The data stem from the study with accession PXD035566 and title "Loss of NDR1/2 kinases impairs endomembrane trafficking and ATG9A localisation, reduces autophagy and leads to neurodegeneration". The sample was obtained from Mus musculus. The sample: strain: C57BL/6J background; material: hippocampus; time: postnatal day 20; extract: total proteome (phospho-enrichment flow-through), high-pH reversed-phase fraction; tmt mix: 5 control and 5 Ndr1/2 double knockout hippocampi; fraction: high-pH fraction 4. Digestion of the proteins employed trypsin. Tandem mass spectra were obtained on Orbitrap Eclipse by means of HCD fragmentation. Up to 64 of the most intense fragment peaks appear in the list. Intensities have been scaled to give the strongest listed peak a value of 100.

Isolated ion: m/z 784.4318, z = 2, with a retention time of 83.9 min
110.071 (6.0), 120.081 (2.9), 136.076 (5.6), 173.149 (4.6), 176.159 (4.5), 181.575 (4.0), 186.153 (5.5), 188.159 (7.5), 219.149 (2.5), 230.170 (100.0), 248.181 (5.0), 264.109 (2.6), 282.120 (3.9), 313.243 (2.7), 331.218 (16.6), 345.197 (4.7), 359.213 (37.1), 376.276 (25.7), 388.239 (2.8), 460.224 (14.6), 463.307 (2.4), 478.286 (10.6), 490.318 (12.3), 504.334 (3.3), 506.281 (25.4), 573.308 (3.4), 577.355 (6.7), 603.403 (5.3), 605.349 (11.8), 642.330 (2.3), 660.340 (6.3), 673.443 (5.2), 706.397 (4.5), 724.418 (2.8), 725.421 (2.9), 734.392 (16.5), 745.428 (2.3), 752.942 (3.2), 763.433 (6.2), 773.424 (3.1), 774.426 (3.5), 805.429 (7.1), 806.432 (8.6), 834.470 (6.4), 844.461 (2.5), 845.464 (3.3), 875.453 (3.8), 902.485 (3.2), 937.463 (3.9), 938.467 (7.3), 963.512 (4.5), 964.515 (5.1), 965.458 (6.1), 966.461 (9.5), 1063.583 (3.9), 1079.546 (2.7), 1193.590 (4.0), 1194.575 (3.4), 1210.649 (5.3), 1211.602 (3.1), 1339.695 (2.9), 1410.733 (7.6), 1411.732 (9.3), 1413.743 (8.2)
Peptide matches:
1. [TMT6plex]-EFVEAC[Carbamidomethyl]LNK[TMT6plex] (confident)
Modifications: a TMT 6/10/11-plex tag on the N-terminus, carbamidomethylation on C6 and a TMT 6/10/11-plex tag on K9
Calculated monoisotopic mass: 1566.8482 Da
Precursor mass error: +0.6 ppm
Backbone bonds with an ion: 8 of 8
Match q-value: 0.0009
Neutral mass: 1566.849 Da
Assignments:
intact tag 230.170
b1 359.213
y1 376.276
b2 506.281
a1 331.218
b4 734.392
y2 490.318
b3 605.349
a2 478.286
b5 805.429
a3 577.355
y5 834.470
y4 763.433
b6 965.458
y3 603.403
y6+i 964.515
a4 706.397
y6 963.512
a6 937.463
F immonium 120.081